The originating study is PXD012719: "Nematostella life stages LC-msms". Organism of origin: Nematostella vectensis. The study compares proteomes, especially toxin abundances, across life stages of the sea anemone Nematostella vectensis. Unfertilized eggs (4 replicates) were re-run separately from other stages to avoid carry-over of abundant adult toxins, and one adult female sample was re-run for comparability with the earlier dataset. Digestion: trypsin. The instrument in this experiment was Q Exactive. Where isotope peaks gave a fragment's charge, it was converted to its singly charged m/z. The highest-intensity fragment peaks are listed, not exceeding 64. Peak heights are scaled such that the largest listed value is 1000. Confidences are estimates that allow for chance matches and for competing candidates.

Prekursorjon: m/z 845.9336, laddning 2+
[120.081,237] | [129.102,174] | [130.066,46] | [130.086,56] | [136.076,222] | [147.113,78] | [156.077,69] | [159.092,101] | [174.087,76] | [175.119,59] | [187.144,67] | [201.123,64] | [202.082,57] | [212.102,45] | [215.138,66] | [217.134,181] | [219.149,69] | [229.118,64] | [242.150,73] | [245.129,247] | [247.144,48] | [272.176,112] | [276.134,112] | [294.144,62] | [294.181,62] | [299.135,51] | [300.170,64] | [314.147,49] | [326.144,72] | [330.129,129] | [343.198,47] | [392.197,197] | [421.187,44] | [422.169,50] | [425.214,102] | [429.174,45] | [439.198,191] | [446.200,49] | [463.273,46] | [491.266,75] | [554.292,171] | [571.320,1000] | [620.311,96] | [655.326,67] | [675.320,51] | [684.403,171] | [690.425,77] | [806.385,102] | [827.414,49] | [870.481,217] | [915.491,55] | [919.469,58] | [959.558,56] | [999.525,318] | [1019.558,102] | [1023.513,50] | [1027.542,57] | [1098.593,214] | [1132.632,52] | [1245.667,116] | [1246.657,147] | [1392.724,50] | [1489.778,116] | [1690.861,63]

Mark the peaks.
- immonium F, 120.081
- y1-H2O, 129.102
- y1-NH3, 130.086
- y1, 147.113
- immonium W, 159.092
- a2, 174.087
- int VE-CO, 201.123
- b2, 202.082
- int PN, 212.102
- int PF-CO, 217.134
- int FV-CO, 219.149
- int VE, 229.118
- int PF, 245.129
- int FV, 247.144
- int WI-CO, 272.176
- b3, 299.135
- int WI, 300.170
- int PNN, 326.144
- y3-NH3, 343.198
- int PFF, 392.197
- int PNNV, 425.214
- b4-NH3, 429.174
- b4, 446.200
- y8-H2O²⁺, 491.266
- y5-NH3, 554.292
- y5, 571.320
- int PFFVE, 620.311
- y6, 684.403
- int PFFVEW, 806.385
- y7, 870.481
- y8, 999.525
- y9, 1098.593
- y10, 1245.667
- y11, 1392.724
- y12, 1489.778
- parent, 1690.861

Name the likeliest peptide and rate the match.
NSPFFVEWIPNNVK
How sure: 0.99

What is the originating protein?
Tubulin beta chain (NEMVEDRAFT_v1g196813, A7RGG3), residues 339 to 352.

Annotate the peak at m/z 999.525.
The peak at m/z 999.525 is y8: the last 8 residues (EWIPNNVK), charge 1+.

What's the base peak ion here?
m/z 571.320 is labelled y5, which refers to the last 5 residues (PNNVK), charge 1+.

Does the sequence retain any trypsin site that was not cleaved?
None present.